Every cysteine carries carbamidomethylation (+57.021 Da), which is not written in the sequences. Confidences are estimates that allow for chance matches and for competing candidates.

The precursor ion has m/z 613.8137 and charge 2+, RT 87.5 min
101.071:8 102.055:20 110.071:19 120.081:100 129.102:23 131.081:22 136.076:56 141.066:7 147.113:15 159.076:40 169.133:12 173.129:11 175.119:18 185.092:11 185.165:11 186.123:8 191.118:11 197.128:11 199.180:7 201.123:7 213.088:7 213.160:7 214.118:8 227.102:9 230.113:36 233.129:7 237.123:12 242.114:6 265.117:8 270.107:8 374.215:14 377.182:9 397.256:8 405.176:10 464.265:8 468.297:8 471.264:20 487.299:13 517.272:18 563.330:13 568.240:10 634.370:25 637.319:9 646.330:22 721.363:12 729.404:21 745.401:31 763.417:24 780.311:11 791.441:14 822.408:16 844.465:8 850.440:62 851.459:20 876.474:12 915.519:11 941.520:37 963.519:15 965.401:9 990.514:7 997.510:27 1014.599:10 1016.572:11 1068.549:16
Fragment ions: 175.119 y1, 374.215 y3, 487.299 y4, 634.370 y5, 763.417 y6, 850.440 y7, 997.510 y8, 1068.549 y9, 159.076 b2, 230.113 b3, 377.182 b4, 745.401 y6-H2O, 141.066 b2-H2O, 131.081 a2, 101.071 immonium Q, 102.055 immonium E, 120.081 immonium F
Possible peptides:
1) SAAFSEFLAQR (high)
Modifications: none | Chemical formula: C55H83N15O17 | Precursor error: +3.0 ppm | Neutral mass: 1225.613 Da | Order not shown by the fragments: S1-A2, A9-Q10
Further peaks fit a co-eluting peptide: YPGSYPDANFNFAHLK (3+), giving 147.113 y1, 397.256 y3, 405.176 b4, 568.240 b5, 729.404 y6, 876.474 y7, 965.401 b9, 990.514 y8

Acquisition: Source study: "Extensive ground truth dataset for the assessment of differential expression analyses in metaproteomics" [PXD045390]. Digestion enzyme: trypsin. Instrument: Orbitrap Exploris 480 (fragmentation by HCD).